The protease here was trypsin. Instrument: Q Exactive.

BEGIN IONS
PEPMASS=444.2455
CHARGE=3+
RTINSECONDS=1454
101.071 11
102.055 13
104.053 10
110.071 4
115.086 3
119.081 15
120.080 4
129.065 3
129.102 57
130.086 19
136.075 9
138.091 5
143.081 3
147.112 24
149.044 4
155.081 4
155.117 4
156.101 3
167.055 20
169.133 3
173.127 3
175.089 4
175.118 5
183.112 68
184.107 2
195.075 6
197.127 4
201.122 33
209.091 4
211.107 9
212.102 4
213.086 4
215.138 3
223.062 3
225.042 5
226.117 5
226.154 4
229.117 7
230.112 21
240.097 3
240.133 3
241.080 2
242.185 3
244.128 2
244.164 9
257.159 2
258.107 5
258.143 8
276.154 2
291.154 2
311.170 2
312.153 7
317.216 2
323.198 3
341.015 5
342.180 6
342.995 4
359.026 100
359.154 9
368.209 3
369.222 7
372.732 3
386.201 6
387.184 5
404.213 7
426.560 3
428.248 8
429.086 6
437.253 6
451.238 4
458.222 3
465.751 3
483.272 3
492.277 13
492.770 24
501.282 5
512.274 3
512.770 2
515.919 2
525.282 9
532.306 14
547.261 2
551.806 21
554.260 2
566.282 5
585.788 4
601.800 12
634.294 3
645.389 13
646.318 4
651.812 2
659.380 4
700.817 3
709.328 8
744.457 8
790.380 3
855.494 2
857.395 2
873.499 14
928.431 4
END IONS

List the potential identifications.
EVTQEVIKQEK
Match confidence: very strong, 99%

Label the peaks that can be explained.
101.071  imm(Q)
102.055  a1
129.102  y1-H2O
130.086  y1-NH3
147.112  y1
201.122  a2
211.107  b2-H2O
229.117  b2
258.143  y2-H2O
276.154  y2
312.153  b3-H2O
323.198  y5(2+)
359.154  int. TQE
368.209  y9(3+)
372.732  y6(2+)
386.201  y3-H2O
387.184  y3-NH3
404.213  y3
428.248  y7-H2O(2+)
437.253  y7(2+)
458.222  b4
492.277  y8-H2O(2+)
492.770  y8-NH3(2+)
501.282  y8(2+)
532.306  y4
551.806  y9(2+)
645.389  y5
744.457  y6
855.494  y7-H2O
873.499  y7